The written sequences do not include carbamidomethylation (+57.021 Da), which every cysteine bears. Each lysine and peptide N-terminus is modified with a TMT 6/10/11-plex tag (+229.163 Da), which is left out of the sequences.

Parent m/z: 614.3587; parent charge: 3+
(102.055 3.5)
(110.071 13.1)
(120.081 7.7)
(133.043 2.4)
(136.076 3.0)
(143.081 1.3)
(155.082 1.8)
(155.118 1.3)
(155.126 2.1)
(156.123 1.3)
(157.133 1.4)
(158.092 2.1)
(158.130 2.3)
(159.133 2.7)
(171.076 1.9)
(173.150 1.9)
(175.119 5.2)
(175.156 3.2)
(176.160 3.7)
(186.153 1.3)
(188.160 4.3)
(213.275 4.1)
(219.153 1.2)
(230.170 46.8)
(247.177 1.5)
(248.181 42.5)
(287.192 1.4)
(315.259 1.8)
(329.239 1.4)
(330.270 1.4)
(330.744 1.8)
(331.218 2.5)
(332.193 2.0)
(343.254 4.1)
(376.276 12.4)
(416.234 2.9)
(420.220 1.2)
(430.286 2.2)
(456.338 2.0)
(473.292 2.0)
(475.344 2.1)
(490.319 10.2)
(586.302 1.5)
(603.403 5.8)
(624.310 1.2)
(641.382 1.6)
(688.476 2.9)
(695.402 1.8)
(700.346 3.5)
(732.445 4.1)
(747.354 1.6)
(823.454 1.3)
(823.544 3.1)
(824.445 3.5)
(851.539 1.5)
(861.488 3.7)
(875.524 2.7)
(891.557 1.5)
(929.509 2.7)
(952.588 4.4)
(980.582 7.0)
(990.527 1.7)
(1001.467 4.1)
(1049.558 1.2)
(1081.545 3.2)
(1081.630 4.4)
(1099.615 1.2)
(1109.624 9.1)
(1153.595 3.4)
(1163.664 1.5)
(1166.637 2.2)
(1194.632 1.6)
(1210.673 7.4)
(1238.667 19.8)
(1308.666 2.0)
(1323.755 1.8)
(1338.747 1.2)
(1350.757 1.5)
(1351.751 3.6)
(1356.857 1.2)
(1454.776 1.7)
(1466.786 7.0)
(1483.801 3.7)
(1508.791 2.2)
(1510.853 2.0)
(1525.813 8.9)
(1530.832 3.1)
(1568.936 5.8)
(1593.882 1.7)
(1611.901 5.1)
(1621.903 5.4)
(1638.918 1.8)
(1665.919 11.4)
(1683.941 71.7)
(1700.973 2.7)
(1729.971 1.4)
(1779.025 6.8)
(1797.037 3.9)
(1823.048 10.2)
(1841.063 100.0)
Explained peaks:
102.06 → immonium E
136.08 → immonium Y
230.17 → intact tag
331.22 → b1+
376.28 → y1+
473.29 → y2-NH3+
490.32 → y2+
603.40 → y3+
688.48 → b2+
732.45 → y4+
823.54 → a3+
851.54 → b3+
861.49 → y5+
952.59 → a4+
980.58 → b4+
990.53 → y6+
1081.63 → a5+
1109.62 → b5+
1153.60 → y7+
1210.67 → a6+
1238.67 → b6+
1323.76 → a7+
1351.75 → b7+
1510.85 → y8+
1841.06 → p+
Sequence: TKYEEEINK
Match confidence: 99%
Could also be: -
Modifications: only the fixed ones | Calculated monoisotopic mass: 1840.0551 Da | Precursor mass error: -0.4 ppm | Share of listed intensity explained: 44% | Bonds covered: 8 of 8 | Source protein: Keratin, type II cytoskeletal 4 (KRT4, P19013) | Location: 225-233 | Protein's organism: Homo sapiens | Neutral mass: 1840.054 Da

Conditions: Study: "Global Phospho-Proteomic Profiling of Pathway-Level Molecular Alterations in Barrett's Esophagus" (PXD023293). The analysed material came from Homo sapiens. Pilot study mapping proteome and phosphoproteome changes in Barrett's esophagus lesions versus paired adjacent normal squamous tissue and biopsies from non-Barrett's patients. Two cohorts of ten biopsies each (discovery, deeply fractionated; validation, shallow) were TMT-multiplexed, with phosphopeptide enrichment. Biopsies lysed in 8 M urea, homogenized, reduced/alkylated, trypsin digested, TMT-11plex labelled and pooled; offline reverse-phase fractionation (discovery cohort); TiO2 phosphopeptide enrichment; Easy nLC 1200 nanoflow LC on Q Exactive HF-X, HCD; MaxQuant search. The sample: material: esophageal biopsy; multiplexed: Barrett's esophagus, paired adjacent normal and non-Barrett's control biopsies. Enzymatic digestion was performed using trypsin. Mass spectrometer: Q Exactive HF-X. The peak lists were processed by MaxQuant, which moves fragments of known charge to their 1+ m/z.